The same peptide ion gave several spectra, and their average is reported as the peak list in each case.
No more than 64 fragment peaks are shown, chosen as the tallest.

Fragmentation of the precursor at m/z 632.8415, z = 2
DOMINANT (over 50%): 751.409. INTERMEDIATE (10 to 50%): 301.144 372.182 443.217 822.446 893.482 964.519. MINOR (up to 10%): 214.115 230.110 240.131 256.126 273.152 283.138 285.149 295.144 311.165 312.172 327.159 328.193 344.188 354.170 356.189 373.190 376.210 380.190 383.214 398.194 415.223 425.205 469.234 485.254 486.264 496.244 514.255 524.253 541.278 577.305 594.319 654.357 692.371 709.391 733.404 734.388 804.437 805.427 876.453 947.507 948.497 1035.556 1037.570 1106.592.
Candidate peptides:
1. SAAAAAAPLGTAHR - 0.99
PTMs: none; Formula: C53H89N19O17; Theoretical neutral mass: 1263.6684 Da; Intensity explained: 92%; Bond coverage: 10 of 13; Order taken from the database: S1-A2, G10-T11, H13-R14
Assigned peaks: 751.41 y7, 893.48 y9, 822.45 y8, 964.52 y10, 443.22 b6, 372.18 b5, 301.14 b4, 354.17 b5-H2O, 734.39 y7-NH3, 1035.56 y11, 425.21 b6-H2O, 230.11 b3, 541.28 y5, 654.36 y6, 283.14 b4-H2O, 514.26 b7, 496.24 b7-H2O, 415.22 a6, 376.21 y7 2+, 344.19 a5, 285.15 internal AAAA, 1106.59 y12, 373.19 b5 iso1, 383.21 y3, 273.15 a4, 214.12 internal AAA, 311.17 internal AAAP, 295.14 y2-NH3, 524.25 y5-NH3, 804.44 y8-H2O, 240.13 internal AAP, 733.40 y7-H2O, 312.17 y2, 577.31 internal PLGTAH, 486.26 a7, 805.43 y8-NH3, 876.45 y9-NH3

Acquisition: Species of origin: Zea mays. Method used for fragmentation: CID.